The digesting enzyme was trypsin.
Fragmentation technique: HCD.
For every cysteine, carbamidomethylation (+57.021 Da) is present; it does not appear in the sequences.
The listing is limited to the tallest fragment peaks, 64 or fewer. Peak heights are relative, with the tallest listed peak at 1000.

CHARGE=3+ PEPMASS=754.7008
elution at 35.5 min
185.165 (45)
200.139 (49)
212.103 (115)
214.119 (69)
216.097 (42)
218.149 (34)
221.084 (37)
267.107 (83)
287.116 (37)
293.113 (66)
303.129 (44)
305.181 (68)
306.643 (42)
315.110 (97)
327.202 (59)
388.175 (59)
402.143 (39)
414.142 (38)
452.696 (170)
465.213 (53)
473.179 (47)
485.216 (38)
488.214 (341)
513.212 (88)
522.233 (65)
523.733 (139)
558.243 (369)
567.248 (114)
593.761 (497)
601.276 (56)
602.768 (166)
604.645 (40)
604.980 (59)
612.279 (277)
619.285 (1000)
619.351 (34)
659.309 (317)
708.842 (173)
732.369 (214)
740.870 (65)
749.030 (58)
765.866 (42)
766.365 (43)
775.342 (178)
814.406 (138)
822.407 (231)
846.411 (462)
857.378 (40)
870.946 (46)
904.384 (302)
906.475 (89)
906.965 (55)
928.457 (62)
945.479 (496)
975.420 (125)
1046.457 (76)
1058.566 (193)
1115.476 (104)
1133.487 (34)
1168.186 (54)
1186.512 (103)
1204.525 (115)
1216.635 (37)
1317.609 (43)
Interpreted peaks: y2-H2O at 200.14; internal VN at 214.12; y2 at 218.15; b2 at 267.11; internal YE at 293.11; y3 at 305.18; b5(2+) at 306.64; internal PGC at 315.11; internal IVN at 327.20; b6(2+) at 388.18; internal PGCS at 402.14; b3 at 414.14; b7(2+) at 452.70; y4 at 465.21; internal PGCSA at 473.18; a4 at 485.22; b8(2+) at 488.21; b4 at 513.21; y5 at 522.23; b9(2+) at 523.73; b10-H2O(2+) at 558.24; b10(2+) at 567.25; b11-H2O(2+) at 593.76; y6-H2O at 601.28; b11(2+) at 602.77; b5 at 612.28; y6 at 619.29; b12(2+) at 659.31; b13(2+) at 708.84; y7 at 732.37; precursor-NH3(3+) at 749.03; b14(2+) at 765.87; b14(2+)+i at 766.37; b6 at 775.34; b15(2+) at 822.41; y8 at 846.41; b7 at 904.38; y9-NH3 at 928.46; y9 at 945.48; b8 at 975.42; b9 at 1046.46; y10 at 1058.57; b10-H2O at 1115.48; b10 at 1133.49; b11-H2O at 1186.51; b11 at 1204.53; y12 at 1216.64; b12 at 1317.61
Best candidate: HEM(+15.99)VVYEAASAIVNLPGCSAK (0.99)
Chemical formula: C97H156N26O32S2
Theoretical neutral mass: 2261.0820 Da
Intensity explained: 89%